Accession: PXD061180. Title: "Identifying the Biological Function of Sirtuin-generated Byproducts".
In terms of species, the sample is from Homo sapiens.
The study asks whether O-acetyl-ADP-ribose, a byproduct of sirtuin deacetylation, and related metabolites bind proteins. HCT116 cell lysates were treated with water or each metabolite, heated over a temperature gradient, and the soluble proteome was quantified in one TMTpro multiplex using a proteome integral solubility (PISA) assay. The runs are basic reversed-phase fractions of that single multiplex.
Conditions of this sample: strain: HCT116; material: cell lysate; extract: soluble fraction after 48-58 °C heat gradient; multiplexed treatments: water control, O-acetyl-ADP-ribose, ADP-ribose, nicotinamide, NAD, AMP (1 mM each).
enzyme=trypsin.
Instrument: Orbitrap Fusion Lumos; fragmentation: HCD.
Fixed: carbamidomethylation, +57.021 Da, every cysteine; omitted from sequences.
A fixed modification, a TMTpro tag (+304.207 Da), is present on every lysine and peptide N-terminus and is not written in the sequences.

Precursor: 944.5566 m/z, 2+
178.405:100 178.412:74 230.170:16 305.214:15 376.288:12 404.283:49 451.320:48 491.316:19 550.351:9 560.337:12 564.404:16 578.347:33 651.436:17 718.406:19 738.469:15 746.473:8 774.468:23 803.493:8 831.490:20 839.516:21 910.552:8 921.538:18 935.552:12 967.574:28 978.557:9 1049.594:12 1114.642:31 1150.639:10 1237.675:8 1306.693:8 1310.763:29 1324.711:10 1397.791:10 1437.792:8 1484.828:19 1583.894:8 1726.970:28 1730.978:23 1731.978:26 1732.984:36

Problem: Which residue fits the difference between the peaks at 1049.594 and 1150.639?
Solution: The residue matching the gap of 101.045 is threonine (T), residue mass 101.048.

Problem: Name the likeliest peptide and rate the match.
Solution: VSSPVFGATSSIK [99%]

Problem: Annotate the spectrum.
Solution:
b1	404.283
y1	451.320
b3	578.347
y8	1114.642
y10	1310.763
y7	967.574
b5	774.468
y5	839.516
b2	491.316
y12	1484.828
b6	921.538
y3	651.436
y2	564.404
intact tag	305.214
y4	738.469
a1	376.288
parent-H2O(2+)	935.552
b3-H2O	560.337
b8	1049.594
b9	1150.639
y11	1397.791
b11	1324.711
b7	978.557
a3	550.351
b10	1237.675
b11-H2O	1306.693
y6	910.552
a5	746.473
b12	1437.792

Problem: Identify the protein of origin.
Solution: DNA endonuclease RBBP8 (RBBP8, Q99708), residues 325 to 337.

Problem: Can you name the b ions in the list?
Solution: b1, b2, b3, b5, b6, b7, b8, b9, b10, b11 and b12.